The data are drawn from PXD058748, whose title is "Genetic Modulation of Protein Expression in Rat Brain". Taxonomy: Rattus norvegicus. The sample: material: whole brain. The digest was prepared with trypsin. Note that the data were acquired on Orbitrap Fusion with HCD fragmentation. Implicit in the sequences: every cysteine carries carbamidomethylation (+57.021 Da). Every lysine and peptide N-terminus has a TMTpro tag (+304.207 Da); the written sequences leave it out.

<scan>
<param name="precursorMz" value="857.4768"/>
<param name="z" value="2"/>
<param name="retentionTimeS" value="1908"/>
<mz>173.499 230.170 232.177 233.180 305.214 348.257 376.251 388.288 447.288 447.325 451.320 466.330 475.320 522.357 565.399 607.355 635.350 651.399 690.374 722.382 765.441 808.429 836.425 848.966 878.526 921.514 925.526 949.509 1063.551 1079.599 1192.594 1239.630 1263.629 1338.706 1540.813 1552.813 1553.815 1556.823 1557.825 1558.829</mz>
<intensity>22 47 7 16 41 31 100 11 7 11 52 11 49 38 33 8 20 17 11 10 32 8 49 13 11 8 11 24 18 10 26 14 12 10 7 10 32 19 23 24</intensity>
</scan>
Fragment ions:
305.21 tag ion
348.26 a1+
376.25 b1+
447.33 a2+
451.32 y1+
475.32 b2+
522.36 y2+
607.36 a3+
635.35 b3+
651.40 y3+
722.38 b4+
765.44 y4+
808.43 a5+
836.43 b5+
848.97 p-NH3++
878.53 y5+
921.51 a6+
949.51 b6+
1063.55 b7+
1079.60 y7+
1192.59 b8+
1239.63 y8+
1263.63 b9+
1338.71 y9+
Best candidate: AVCSNINEAK
Assignment confidence: near certain, 99%
Modified residues: only the fixed ones
Chemical formula: C60[13C]14H126N16[15N]4O23S
Calculated mass: 1712.9377 Da
Precursor mass error: +0.8 ppm
Cleavages seen: 9 of 9
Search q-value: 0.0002
From protein: Phosphatidylinositol-3,4,5-trisphosphate-dependent Rac exchange factor 2 (Prex2, A0ABK0L6V7)
Location: 198-207
Organism: Rattus norvegicus
Measured neutral mass: 1712.939 Da
Order not fixed by the main ion series: none